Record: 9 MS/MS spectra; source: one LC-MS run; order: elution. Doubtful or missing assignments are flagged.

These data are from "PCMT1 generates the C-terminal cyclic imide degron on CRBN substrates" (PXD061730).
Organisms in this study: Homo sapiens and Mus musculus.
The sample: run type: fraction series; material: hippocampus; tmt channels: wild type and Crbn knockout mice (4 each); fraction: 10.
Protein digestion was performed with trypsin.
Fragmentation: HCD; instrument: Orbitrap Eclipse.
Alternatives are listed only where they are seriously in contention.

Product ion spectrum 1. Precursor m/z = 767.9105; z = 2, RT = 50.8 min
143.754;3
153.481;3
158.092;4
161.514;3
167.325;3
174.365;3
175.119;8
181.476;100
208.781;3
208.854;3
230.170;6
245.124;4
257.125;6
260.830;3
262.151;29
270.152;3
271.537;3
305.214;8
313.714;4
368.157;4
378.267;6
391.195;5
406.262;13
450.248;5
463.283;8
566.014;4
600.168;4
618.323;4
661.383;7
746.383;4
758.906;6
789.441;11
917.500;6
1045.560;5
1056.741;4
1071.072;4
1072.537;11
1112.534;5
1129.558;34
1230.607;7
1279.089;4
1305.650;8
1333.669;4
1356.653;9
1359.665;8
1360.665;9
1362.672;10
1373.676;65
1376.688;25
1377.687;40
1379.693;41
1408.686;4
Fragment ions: y1+ +R (175.119) | y2+ +S (262.151) | y3+ +E (391.195) | y5+ +QV (618.323) | y6+ +Q (746.383) | y9+ +PTQ (1072.537) | y10+ +G (1129.558) | b1+ +(+304.21)-T (406.262) | b2+ +G (463.283) | b4+ +PT (661.383) | b5+ +Q (789.441) | b6+ +Q (917.500) | b7+ +Q (1045.560) | y1-NH3+ (158.092) | y2-NH3+ (245.124) | y10-NH3+ (1112.534) | a1+ (378.267) | precursor-H2O++ (758.906) | intact tag (305.214)
Top hit: (+304.21)-TGPTQQQVESR [99%]
Molecular formula: C57[13C]7H108N18[15N]2O23; Theoretical neutral mass: 1533.8072 Da; Intensity explained: 31%

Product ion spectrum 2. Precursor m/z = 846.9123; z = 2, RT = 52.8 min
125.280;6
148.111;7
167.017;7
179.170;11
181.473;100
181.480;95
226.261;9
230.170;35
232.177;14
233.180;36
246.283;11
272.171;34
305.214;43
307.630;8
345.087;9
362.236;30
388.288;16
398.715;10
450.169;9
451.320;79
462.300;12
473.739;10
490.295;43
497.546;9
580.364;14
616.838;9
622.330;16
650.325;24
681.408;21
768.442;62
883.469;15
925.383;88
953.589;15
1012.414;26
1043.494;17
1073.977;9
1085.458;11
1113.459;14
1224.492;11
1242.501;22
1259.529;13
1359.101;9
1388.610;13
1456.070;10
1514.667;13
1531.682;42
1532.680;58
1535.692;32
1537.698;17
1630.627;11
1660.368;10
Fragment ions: y1+ +K(+304.21) (451.320) | y2+ +E (580.364) | y3+ +T (681.408) | y4+ +S (768.442) | y5+ +D (883.469) | y6+ +C(+57.02) (1043.494) | b1+ +(+304.21)-G (362.236) | b2+ +Q (490.295) | b3+ +C(+57.02) (650.325) | b5+ +C(+57.02)D (925.383) | b6+ +S (1012.414) | b7+ +T (1113.459) | b8+ +E (1242.501) | b8-H2O+ (1224.492) | a2+ (462.300) | a3+ (622.330) | intact tag (305.214)
Top hit: (+304.21)-GQC(+57.02)C(+57.02)DSTEK(+304.21) [99%]
Molecular formula: C55[13C]14H115N15[15N]4O25S2; Theoretical neutral mass: 1691.8104 Da; Intensity explained: 43%

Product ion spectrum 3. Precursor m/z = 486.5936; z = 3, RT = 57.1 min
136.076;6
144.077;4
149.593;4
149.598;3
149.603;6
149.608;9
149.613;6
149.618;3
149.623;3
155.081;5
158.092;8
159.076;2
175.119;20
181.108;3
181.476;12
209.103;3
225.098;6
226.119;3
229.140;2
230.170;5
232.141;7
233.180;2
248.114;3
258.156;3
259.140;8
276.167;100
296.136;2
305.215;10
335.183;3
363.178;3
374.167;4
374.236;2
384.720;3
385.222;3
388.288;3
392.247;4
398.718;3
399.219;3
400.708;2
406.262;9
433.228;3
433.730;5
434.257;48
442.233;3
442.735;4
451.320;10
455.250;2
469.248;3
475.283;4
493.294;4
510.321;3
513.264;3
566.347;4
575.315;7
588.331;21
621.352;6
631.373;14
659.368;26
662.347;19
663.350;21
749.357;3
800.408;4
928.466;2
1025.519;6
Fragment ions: y1+ +R (175.119) | y2+ +T (276.167) | y5+ +ALD (575.315) | y6+ +S (662.347) | b1+ +(+304.21)-E (434.257) | b3+ +PG (588.331) | b4+ +A (659.368) | b5++ +H (398.718) | b6++ +S (442.233) | y1-NH3+ (158.092) | y2-H2O+ (258.156) | y2-NH3+ (259.140) | y3-NH3+ (374.167) | b6-H2O++ (433.228) | a1+ (406.262) | a4+ (631.373) | int PG (155.081) | int SA (159.076) | int AH-CO (181.108) | int AH (209.103) | int HS (225.098) | int PGA (226.119) | int AHS (296.136) | int PGAH (363.178) | intact tag (305.215)
Top hit: (+304.21)-EPGAHSALDTR [99%]
Molecular formula: C55[13C]7H101N17[15N]2O21; Theoretical neutral mass: 1456.7595 Da; Intensity explained: 64%

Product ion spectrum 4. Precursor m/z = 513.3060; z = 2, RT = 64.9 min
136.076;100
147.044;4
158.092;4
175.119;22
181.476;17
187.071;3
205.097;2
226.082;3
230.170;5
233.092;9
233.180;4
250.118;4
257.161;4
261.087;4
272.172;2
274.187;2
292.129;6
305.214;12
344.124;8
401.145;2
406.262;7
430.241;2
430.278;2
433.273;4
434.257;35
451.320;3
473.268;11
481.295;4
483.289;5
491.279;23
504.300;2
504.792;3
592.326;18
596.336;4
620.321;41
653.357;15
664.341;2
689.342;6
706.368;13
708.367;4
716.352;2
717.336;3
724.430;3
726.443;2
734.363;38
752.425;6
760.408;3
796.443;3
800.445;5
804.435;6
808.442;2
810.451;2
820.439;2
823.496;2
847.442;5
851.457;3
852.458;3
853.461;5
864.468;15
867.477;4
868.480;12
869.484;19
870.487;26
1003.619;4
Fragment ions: y1+ +R (175.119) | y2+ +V (274.187) | y4+ +GV (430.278) | b2+ +(+304.21)-GA (433.273) | b3+ +Y (596.336) | b4+ +G (653.357) | b5+ +V (752.425) | y1-NH3+ (158.092) | y2-NH3+ (257.161) | a5+ (724.430) | precursor-H2O++ (504.300) | precursor-NH3++ (504.792) | int AYG (292.129) | Y immonium (136.076) | intact tag (305.214)
Top hit: (+304.21)-GAYGVVR [98%]
Molecular formula: C40[13C]7H77N11[15N]2O12; Theoretical neutral mass: 1024.5990 Da; Intensity explained: 32%

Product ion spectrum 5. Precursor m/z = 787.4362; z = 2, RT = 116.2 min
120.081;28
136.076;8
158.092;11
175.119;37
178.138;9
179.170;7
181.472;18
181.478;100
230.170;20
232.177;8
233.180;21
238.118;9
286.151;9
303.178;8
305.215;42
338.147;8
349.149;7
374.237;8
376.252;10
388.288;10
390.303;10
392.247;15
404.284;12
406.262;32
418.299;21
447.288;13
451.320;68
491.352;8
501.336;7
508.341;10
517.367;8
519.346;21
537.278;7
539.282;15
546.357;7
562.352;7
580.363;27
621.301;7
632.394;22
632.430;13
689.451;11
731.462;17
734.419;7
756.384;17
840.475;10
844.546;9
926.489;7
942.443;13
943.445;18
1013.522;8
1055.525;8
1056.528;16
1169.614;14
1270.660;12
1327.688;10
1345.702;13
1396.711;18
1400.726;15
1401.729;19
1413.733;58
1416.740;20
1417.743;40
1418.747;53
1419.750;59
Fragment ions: y1+ +R (175.119) | y2+ +Q (303.178) | y4+ +FS (537.278) | y8+ (942.443) | y9+ +I (1055.525) | b1+ +(+304.21)-T (406.262) | b2+ +I (519.346) | b3+ +I (632.430) | b4+ +G (689.451) | y1-NH3+ (158.092) | y2-NH3+ (286.151) | b2-H2O+ (501.336) | a2+ (491.352) | F immonium (120.081) | intact tag (305.215)
Top hit: (+304.21)-TIIGFSNFSQR [99%]
Molecular formula: C65[13C]7H113N17[15N]2O20; Theoretical neutral mass: 1572.8585 Da; Intensity explained: 22%

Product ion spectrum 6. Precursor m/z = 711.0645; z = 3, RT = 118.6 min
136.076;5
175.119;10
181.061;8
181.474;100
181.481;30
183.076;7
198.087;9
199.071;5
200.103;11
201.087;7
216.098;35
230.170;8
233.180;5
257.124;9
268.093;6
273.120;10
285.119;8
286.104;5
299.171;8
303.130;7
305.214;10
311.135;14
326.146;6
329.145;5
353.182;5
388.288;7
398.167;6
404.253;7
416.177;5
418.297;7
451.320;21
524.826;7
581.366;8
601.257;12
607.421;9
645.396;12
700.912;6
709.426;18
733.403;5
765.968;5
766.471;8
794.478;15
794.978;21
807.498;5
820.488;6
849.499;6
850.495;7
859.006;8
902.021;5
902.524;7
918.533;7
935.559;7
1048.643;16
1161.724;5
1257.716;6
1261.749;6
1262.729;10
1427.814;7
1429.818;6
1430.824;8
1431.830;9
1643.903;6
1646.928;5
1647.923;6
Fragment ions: y1+ +R (175.119) | y2+ +K(+304.21) (607.421) | y4+ +AE (807.498) | y4++ (404.253) | y5+ +Q (935.559) | y6+ +L (1048.643) | y6++ (524.826) | y7+ +L (1161.724) | y7++ (581.366) | y8++ +Q (645.396) | y9++ +Q (709.426) | y10++ +I (765.968) | y11++ +G (794.478) | y13++ +SQ (902.021) | b2+ +(+42.01)-AS (201.087) | b3+ +Q (329.145) | b4+ +S (416.177) | b6+ +QG (601.257) | y5-NH3+ (918.533) | y9-NH3++ (700.912) | y12-H2O++ (849.499) | b2-H2O+ (183.076) | b3-H2O+ (311.135) | b4-H2O+ (398.167) | int SQG (273.120) | int SQS-H2O (285.119) | int QGI (299.171) | int SQS (303.130) | intact tag (305.214) | y10++ M+1 (766.471) | y11++ M+1 (794.978) | y13++ M+1 (902.524)
Top hit: (+42.01)-ASQSQGIQQLLQAEK(+304.21)R [99%]
Molecular formula: C84[13C]7H156N26[15N]2O30; Theoretical neutral mass: 2130.1718 Da; Intensity explained: 43%

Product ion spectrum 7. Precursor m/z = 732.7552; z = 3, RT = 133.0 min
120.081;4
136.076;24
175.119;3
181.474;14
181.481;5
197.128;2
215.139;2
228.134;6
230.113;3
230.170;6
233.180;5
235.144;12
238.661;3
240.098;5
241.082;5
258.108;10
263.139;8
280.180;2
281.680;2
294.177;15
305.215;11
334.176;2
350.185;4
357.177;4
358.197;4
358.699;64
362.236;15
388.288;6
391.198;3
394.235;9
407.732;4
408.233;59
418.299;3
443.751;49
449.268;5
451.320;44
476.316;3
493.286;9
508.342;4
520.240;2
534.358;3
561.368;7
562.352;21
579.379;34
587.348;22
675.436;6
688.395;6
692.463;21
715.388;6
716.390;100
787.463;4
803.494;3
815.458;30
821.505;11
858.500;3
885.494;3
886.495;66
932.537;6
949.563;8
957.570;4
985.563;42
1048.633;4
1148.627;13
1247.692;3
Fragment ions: y1+ +K(+304.21) (451.320) | y2+ +Q (579.379) | y3+ +I (692.463) | y4+ +E (821.505) | y5+ +Q (949.563) | y6+ +V (1048.633) | b1+ +(+304.21)-G (362.236) | b3+ +PQ (587.348) | b4+ +E (716.390) | b5+ +V (815.458) | b6+ +A (886.495) | b7+ +V (985.563) | b8+ +Y (1148.627) | b9+ +V (1247.692) | y2-H2O+ (561.368) | y2-NH3+ (562.352) | y2-NH3++ (281.680) | y3-NH3+ (675.436) | y4-H2O+ (803.494) | y5-NH3+ (932.537) | a4+ (688.395) | a5+ (787.463) | a6+ (858.500) | a7+ (957.570) | int VQ (228.134) | int QE-CO (230.113) | int VY-CO (235.144) | int QE-H2O (240.098) | int QE (258.108) | int VY (263.139) | int AVY (334.176) | int QEV (357.177) | int YVQ (391.198) | int YVQE (520.240) | Y immonium (136.076) | intact tag (305.215)
Top hit: (+304.21)-GPQEVAVYVQEIQK(+304.21) [60%]; or (+304.21)-GPQEVAVYVQELQK(+304.21) [35%]
Mass alone cannot separate the I and L versions.

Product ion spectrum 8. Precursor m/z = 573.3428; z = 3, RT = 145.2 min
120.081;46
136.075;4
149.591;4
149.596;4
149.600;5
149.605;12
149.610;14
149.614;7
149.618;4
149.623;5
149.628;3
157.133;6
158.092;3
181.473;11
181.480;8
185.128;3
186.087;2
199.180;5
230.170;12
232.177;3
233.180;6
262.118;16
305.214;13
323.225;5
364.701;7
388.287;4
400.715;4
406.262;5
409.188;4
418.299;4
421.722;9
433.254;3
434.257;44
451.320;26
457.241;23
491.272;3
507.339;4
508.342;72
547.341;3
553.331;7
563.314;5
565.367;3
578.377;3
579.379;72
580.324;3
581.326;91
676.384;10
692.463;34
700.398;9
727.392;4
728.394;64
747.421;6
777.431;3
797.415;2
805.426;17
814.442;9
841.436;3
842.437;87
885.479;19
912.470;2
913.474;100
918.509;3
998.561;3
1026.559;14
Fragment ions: y1+ +K(+304.21) (451.320) | y2+ +G (508.342) | y3+ +A (579.379) | y4+ +I (692.463) | b1+ +(+304.21)-E (434.257) | b2+ +F (581.326) | b3+ +F (728.394) | b4+ +N (842.437) | b5+ +A (913.474) | b6+ +I (1026.559) | b2-H2O+ (563.314) | a1+ (406.262) | a2+ (553.331) | a3+ (700.398) | a4+ (814.442) | a5+ (885.479) | a6+ (998.561) | int AI-CO (157.133) | int NA-CO (158.092) | int AI (185.128) | int NA (186.087) | int FN (262.118) | int FFN (409.188) | F immonium (120.081) | intact tag (305.214)
Top hit: (+304.21)-EFFNAIIAGK(+304.21) [99%]
Molecular formula: C69[13C]14H130N14[15N]4O20; Theoretical neutral mass: 1717.0060 Da; Intensity explained: 76%

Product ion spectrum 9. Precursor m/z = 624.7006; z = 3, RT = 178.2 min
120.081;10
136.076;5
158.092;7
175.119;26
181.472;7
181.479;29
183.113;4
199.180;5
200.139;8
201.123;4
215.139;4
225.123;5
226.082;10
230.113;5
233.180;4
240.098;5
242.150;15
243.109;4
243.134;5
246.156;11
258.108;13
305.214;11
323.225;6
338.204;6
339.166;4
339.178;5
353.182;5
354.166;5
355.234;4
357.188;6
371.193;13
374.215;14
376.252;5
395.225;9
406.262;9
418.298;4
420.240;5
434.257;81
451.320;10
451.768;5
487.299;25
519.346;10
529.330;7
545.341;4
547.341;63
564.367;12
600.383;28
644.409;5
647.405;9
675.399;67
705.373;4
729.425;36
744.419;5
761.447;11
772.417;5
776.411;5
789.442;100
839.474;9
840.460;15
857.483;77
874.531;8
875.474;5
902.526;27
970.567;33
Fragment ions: y1+ +R (175.119) | y2+ +A (246.156) | y3+ +Q (374.215) | y4+ +L (487.299) | y5+ +L (600.383) | y6+ +E (729.425) | y7+ +Q (857.483) | y8+ +I (970.567) | b1+ +(+304.21)-E (434.257) | b2+ +L (547.341) | b3+ +Q (675.399) | b4+ +N (789.442) | b5+ +L (902.526) | y1-NH3+ (158.092) | y3-NH3+ (357.188) | y7-H2O+ (839.474) | y7-NH3+ (840.460) | y7-H2O++ (420.240) | b2-H2O+ (529.330) | b4-NH3+ (772.417) | a1+ (406.262) | a2+ (519.346) | a3+ (647.405) | a4+ (761.447) | a5+ (874.531) | int EL-CO (215.139) | int EL-H2O (225.123) | int QE-CO (230.113) | int QE-H2O (240.098) | int LQ (242.150) | int QN (243.109) | int EL (243.134) | int QE (258.108) | int IQE-H2O (353.182) | int LIQ (355.234) | int IQE (371.193) | intact tag (305.214)
Top hit: (+304.21)-ELQNLIQELLQAR [99%]
Molecular formula: C76[13C]7H143N21[15N]2O25; Theoretical neutral mass: 1871.0801 Da; Intensity explained: 81%